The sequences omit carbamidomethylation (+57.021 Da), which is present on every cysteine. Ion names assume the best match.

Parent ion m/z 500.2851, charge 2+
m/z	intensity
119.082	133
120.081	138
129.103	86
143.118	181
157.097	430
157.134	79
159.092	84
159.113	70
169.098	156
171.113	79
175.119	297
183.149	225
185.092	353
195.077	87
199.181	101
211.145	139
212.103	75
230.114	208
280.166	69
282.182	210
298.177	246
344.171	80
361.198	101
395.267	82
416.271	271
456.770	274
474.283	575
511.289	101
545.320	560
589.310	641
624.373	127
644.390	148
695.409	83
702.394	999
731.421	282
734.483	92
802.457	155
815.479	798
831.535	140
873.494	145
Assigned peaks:
175.119 y1 +R
474.283 y3 +WL
589.310 y4 +D
702.394 y5 +L
815.479 y6 +L
456.770 y7(2+) +P
185.092 b2 +SP
298.177 b3 +L
280.166 b3-18
157.097 a2
183.149 PL-28 internal
211.145 PL internal
159.092 immonium W
Match: SPLLDWLR
Reliability: 95%
Alternative assignments: none close
Mods: none; Chemical formula: C47H74N12O12; Monoisotopic mass: 998.5549 Da; Precursor mass error: +0.7 ppm; Explained intensity: 56%; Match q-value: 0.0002; Taxon: Vibrio cholerae

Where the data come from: The sample was prepared from Vibrio cholerae O1 biovar El Tor str. N16961. Conditions of this sample: strain: N16961; material: membrane fraction; fraction: gel band 10. The proteins were cleaved with trypsin. These spectra were measured on Orbitrap Fusion Lumos.